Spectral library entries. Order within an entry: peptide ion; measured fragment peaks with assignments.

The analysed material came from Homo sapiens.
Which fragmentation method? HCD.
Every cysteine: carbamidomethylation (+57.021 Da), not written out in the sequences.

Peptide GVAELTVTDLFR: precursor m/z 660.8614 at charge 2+
- 110.072 (4)
- 120.081 (15) [Imm-F]
- 129.102 (31) [a2]
- 136.076 (7)
- 147.113 (2)
- 157.097 (25) [b2]
- 171.113 (4) [VA internal]
- 173.092 (6) [AE-CO internal]
- 173.128 (3) [TV-CO internal]
- 175.119 (8) [y1]
- 183.113 (6) [TV-H2O internal]
- 199.181 (1)
- 201.087 (26) [AE internal]
- 201.124 (4) [TV internal]
- 215.139 (6) [LT internal]
- 225.159 (2)
- 228.134 (23) [b3]
- 242.151 (2)
- 243.135 (4) [EL internal]
- 244.166 (7)
- 276.167 (2)
- 284.196 (8)
- 314.171 (8) [AEL internal]
- 315.040 (6)
- 322.186 (4) [y2]
- 326.170 (2)
- 329.181 (7) [a4]
- 353.219 (2)
- 357.177 (16) [b4]
- 369.287 (2)
- 371.192 (2)
- 381.214 (2)
- 425.242 (5)
- 435.272 (15) [y3]
- 442.266 (7) [a5]
- 470.261 (6) [b5]
- 471.989 (2)
- 473.769 (2) [y8-H2O++]
- 496.996 (2)
- 515.317 (9)
- 543.313 (2) [a6]
- 550.300 (12) [y4]
- 551.322 (5)
- 553.297 (4) [b6-H2O]
- 571.309 (5) [b6]
- 573.334 (6)
- 573.811 (4) [y10-H2O++]
- 574.324 (5)
- 634.332 (2)
- 651.347 (40) [y5]
- 750.416 (44) [y6]
- 834.434 (2) [y7-NH3]
- 851.463 (100) [y7]
- 859.467 (4)
- 945.511 (2)
- 946.530 (6) [y8-H2O]
- 964.547 (51) [y8]
- 1075.583 (2) [y9-H2O]
- 1076.585 (4)
- 1093.587 (20) [y9]
- 1146.593 (3)
- 1164.635 (18) [y10]
- 1166.608 (2)
- 1316.681 (2)
Assignment confidence: almost certain, 99%